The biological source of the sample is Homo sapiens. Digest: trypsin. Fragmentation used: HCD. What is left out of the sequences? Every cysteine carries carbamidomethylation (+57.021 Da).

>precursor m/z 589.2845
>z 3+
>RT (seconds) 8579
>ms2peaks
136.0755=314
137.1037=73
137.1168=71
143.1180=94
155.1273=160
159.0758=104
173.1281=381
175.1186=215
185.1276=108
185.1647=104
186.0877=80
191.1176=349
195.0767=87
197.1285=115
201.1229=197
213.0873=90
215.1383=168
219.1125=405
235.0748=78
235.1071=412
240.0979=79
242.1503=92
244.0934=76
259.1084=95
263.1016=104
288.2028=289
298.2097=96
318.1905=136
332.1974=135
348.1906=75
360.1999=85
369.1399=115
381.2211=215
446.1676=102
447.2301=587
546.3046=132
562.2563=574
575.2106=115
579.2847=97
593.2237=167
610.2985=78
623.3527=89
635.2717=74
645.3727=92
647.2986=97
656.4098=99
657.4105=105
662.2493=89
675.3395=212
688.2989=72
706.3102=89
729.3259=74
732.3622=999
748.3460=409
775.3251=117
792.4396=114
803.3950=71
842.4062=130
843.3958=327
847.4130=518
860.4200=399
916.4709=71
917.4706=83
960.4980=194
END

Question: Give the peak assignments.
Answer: y1 at 175.1186 | y3 at 360.1999 | y4 at 447.2301 | y5 at 562.2563 | y6 at 675.3395 | y7 at 732.3622 | y8 at 860.4200 | b2 at 159.0758 | b6 at 593.2237 | b7 at 706.3102 | y8-H2O at 842.4062 | y8-NH3 at 843.3958 | b5-H2O at 446.1676 | b6-H2O at 575.2106 | b7-H2O at 688.2989 | b8-H2O at 775.3251

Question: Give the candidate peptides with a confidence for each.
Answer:
1) ASM(ox)SAELSIQGLDSANR (confidence 99%)

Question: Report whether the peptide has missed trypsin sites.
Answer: Zero.

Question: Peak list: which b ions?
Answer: b2, b6 and b7.

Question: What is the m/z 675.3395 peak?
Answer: The peak at m/z 675.3395 belongs to y6, i.e. the last 6 residues (LDSANR), charge 1+.

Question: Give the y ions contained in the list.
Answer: y1, y3, y4, y5, y6, y7 and y8.